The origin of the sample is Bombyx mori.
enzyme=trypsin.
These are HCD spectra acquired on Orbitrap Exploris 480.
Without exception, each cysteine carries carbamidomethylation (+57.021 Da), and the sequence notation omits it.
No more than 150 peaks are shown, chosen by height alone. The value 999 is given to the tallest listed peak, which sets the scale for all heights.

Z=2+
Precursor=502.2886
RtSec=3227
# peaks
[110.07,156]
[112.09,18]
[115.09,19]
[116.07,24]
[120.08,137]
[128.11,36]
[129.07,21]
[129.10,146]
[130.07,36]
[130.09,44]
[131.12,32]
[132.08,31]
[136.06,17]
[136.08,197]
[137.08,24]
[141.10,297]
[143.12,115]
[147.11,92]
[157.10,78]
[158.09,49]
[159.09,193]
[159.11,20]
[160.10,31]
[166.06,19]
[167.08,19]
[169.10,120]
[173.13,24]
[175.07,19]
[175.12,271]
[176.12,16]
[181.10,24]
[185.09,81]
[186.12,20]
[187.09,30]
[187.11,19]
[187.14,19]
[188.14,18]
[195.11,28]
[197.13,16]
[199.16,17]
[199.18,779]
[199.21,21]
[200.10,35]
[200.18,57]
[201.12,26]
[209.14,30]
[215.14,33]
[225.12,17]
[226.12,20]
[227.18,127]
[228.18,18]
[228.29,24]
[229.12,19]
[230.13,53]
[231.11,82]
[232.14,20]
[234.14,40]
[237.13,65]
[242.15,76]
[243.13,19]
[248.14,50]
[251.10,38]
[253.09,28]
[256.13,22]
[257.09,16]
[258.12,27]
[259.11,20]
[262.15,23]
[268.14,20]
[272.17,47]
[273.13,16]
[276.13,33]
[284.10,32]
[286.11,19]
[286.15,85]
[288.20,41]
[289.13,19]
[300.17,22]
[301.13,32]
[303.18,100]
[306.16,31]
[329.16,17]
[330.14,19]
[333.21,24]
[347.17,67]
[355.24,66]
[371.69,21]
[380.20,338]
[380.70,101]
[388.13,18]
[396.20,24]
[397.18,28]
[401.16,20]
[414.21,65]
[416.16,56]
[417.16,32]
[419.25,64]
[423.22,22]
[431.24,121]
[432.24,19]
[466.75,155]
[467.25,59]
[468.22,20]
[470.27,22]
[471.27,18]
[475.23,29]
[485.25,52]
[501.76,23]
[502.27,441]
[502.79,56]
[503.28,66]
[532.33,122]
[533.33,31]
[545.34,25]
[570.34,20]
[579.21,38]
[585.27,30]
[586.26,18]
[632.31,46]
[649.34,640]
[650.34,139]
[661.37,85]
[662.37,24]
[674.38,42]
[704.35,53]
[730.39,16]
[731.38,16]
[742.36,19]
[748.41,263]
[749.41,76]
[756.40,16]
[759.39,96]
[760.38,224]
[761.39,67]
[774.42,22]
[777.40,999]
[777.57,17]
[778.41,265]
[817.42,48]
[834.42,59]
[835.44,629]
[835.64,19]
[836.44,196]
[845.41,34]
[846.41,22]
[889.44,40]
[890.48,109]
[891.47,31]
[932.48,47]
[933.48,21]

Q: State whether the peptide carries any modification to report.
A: No, nothing to report.

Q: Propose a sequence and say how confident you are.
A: {"LIQFAQQR": "99%"}

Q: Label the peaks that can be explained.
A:
immonium R-NH3: 112.09
immonium F: 120.08
y1-NH3: 158.09
y1: 175.12
y1 iso1: 176.12
a2: 199.18
AQ internal: 200.10
a2 iso1: 200.18
b2: 227.18
b2 iso1: 228.18
IQ internal: 242.15
y4-NH3^2: 243.13
QF-CO internal: 248.14
QF internal: 276.13
y2-NH3: 286.15
y2: 303.18
QFA internal: 347.17
b3: 355.24
y3-NH3: 414.21
y3: 431.24
y3 iso1: 432.24
QFAQ internal: 475.23
y4-NH3: 485.25
y5-NH3: 632.31
y5: 649.34
y5 iso1: 650.34
y6-NH3: 760.38
y6-NH3 iso1: 761.39
y6: 777.40
y6 iso1: 778.41
y7: 890.48

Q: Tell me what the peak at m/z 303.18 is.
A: m/z: 303.18 | Ion: y2 | Description: the last 2 residues (QR), charge 1+

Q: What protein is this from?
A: glycogenin glucosyltransferase (A0A8R2QV66), residues 149 to 156; it is shared, with other genes numbering 3.

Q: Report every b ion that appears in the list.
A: b2 and b3.